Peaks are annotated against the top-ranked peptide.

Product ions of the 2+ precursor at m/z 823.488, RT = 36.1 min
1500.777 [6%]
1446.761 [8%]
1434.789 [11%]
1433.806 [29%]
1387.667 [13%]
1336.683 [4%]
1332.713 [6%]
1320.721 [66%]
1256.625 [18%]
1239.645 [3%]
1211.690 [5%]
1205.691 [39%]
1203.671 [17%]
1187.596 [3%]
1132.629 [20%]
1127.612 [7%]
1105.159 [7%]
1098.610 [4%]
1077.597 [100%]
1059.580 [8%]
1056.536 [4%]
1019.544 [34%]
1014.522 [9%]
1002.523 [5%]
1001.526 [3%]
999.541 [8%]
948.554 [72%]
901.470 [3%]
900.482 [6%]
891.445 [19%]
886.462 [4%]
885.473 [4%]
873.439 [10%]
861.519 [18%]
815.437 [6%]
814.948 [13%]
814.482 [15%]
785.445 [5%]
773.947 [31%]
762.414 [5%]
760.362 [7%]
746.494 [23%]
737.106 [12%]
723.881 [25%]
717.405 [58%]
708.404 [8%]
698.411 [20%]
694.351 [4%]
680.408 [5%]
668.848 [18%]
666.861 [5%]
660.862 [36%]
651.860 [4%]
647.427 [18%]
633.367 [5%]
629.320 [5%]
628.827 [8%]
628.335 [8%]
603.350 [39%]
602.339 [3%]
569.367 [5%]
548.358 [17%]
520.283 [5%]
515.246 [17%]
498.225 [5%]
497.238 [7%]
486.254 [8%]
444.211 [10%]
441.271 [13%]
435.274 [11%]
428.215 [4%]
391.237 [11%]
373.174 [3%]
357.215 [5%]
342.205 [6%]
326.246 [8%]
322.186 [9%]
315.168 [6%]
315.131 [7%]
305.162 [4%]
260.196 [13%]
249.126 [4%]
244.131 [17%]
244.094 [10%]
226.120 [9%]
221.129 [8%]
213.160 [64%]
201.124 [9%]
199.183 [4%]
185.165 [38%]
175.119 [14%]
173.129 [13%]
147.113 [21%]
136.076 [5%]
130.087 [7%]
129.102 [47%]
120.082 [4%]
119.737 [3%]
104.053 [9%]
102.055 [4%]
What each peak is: 175.119 y1; 322.186 y2; 435.274 y3; 548.358 y4; 647.427 y5; 746.494 y6; 861.519 y7; 948.554 y8; 1077.597 y9; 1205.691 y10; 603.350 y10 2+; 1320.721 y11; 660.862 y11 2+; 1433.806 y12; 717.405 y12 2+; 773.947 y13 2+; 213.160 b2; 326.246 b3; 441.271 b4; 569.367 b5; 698.411 b6; 785.445 b7; 999.541 b9; 1098.610 b10; 1211.690 b11; 305.162 y2-NH3; 1059.580 y9-H2O; 651.860 y11-H2O 2+; 708.404 y12-H2O 2+; 185.165 a2; 814.482 precursor-H2O 2+; 244.131 internal DK; 342.205 internal LID; 357.215 internal IDK; 373.174 internal DKE; 486.254 internal IDKE; 102.055 imm. E; 120.082 imm. F
First choice: VLIDKESDVVLLFR (99%)
Calculated monoisotopic mass: 1644.9451 Da
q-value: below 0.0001
Protein's organism: Methanococcus maripaludis
Probable co-eluting peptide: SLNEAIKEEIEMIK (2+), giving 147.113 y1; 201.124 b2; 260.196 y2; 315.168 b3; 391.237 y3; 444.211 b4; 515.246 b5; 520.283 y4; 628.335 b6; 633.367 y5; 762.414 y6; 885.473 b8; 891.445 y7; 1019.544 y8; 1132.629 y9; 1203.671 y10; 1332.713 y11; 1446.761 y12

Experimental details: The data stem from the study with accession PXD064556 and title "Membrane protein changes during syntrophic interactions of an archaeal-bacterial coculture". The study covers Nitratidesulfovibrio vulgaris str. Hildenborough and Methanococcus maripaludis S2. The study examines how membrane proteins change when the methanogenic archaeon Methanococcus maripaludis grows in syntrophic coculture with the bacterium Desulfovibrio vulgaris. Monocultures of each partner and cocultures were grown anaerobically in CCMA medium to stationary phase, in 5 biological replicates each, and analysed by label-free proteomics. Recorded for this sample: treatment: monoculture; material: whole cells; medium: CCMA medium, anaerobic, 37 °C; time: stationary phase. Protease: trypsin. Spectra were recorded on Orbitrap Exploris 480 using HCD fragmentation.